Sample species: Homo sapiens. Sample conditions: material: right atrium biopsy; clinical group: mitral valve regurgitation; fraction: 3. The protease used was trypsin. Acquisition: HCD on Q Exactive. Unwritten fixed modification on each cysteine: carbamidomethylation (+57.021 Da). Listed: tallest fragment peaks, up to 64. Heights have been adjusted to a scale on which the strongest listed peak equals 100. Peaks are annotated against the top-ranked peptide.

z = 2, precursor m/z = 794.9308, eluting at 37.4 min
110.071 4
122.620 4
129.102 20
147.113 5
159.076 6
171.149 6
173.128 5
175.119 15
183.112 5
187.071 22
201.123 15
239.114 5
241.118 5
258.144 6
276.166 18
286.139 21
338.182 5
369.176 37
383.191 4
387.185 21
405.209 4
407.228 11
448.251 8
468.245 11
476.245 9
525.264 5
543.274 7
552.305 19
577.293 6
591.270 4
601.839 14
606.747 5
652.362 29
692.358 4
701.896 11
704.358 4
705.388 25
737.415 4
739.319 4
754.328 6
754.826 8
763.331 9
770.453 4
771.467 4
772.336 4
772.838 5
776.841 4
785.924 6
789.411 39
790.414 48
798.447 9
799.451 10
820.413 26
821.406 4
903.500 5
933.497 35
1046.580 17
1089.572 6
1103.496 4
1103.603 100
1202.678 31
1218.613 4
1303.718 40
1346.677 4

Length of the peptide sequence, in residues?
15 residues.

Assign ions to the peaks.
- 175.12: y_1
- 276.17: y_2
- 448.25: y_4
- 577.29: y_5
- 705.39: y_6
- 820.41: y_7
- 933.50: y_8
- 1046.58: y_9
- 1103.60: y_10
- 552.31: y_10(2+)
- 1202.68: y_11
- 601.84: y_11(2+)
- 1303.72: y_12
- 652.36: y_12(2+)
- 701.90: y_13(2+)
- 737.42: y_14(2+)
- 187.07: b_2
- 286.14: b_3
- 387.19: b_4
- 543.27: b_6
- 369.18: b_4-H2O
- 468.25: b_5-H2O
- 525.26: b_6-H2O
- 159.08: a_2
- 258.14: a_3
- 785.92: precursor-H2O(2+)
- 173.13: int. VT-CO
- 183.11: int. VT-H2O
- 201.12: int. VT

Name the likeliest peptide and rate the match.
DAVTVGLLDKETATR, 0.99
Probable co-eluting peptide: KIQEWIPPSTPYK/2 at m/z 793.93, with y_1 147.11, y_3 407.23, y_6 692.36, y_7 789.41, b_6 798.45